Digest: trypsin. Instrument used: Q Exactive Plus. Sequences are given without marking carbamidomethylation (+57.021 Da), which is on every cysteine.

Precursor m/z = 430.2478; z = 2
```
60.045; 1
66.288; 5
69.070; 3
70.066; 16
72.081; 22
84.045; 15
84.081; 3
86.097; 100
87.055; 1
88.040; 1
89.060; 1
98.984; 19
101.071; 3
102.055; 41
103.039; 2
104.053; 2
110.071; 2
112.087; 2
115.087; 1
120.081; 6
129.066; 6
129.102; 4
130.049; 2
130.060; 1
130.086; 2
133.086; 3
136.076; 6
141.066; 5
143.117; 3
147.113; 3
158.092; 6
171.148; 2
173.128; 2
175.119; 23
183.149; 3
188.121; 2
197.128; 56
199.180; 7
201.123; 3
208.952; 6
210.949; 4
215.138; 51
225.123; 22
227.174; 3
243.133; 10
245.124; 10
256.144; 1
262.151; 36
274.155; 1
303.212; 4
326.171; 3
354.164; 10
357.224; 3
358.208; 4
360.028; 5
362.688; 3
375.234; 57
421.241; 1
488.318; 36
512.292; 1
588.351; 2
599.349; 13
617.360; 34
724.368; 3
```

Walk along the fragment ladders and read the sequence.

The 2+ precursor ion, m/z 430.2478, has neutral mass 858.481 Da.

From the C-terminus, the y series, with water plus one proton (19.018) as its origin:
y1 175.119: +156.101 = R
y2 262.151: +87.032 = S
y3 375.234: +113.083 = L/I
y4 488.318: +113.084 = L/I
y5 617.360: +129.042 = E
What is left from the last y ion to MH+: 242.13 = a gap consistent with E + L/I, or K + N

Together the steps give [242.13]ELLSR, with each open stretch written as its mass. Any L could be I.

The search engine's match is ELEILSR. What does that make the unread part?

242.13 Da is EL, whose residues add up to 242.127.
The whole peptide comes to 858.481 Da, against 858.481 measured.

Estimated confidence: 0.95
Assignments:
ion	m/z
Imm-S	60.045
Imm-E-H2O	84.045
Imm-L/I	86.097
a1	102.055
Imm-R-NH3	112.087
y1-NH3	158.092
int(LS-CO)	173.128
y1	175.119
int(IL-CO)	199.180
int(LS)	201.123
a2	215.138
b2-H2O	225.123
int(IL)	227.174
b2	243.133
y2-NH3	245.124
y2	262.151
b3-H2O	354.164
y3-H2O	357.224
y3-NH3	358.208
y3	375.234
parent-H2O²⁺	421.241
y4	488.318
y5-H2O	599.349
y5	617.360